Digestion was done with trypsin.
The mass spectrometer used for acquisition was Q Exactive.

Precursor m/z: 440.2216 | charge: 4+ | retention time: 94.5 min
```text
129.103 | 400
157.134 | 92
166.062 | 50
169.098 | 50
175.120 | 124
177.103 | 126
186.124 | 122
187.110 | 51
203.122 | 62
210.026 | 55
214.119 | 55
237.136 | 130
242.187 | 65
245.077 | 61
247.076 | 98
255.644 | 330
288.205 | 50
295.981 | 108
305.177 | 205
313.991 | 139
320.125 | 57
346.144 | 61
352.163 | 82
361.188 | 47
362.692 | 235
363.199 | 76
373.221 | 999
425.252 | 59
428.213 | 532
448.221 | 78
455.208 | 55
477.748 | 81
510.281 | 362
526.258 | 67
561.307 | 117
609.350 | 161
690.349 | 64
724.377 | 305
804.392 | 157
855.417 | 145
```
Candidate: LKGFDENVMDVHPTR
Match confidence: 99%
Mods: none
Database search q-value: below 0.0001
Neutral mass: 1756.857 Da
Stretches of unproven order: L1-K2, G3-D5, P13-T14
Labelled peaks: y1 175.120; int. KG 186.124; int. NV 214.119; int. VH 237.136; b2 242.187; int. DE 245.077; int. MD 247.076; y4++ 255.644; y5++ 305.177; int. GFD 320.125; int. VMD 346.144; int. DVH 352.163; y6++ 362.692; y3 373.221; y7++ 428.213; int. KGFD 448.221; y8++ 477.748; y4 510.281; y9-NH3++ 526.258; b5 561.307; y5 609.350; b6 690.349; y6 724.377; b7 804.392; y7 855.417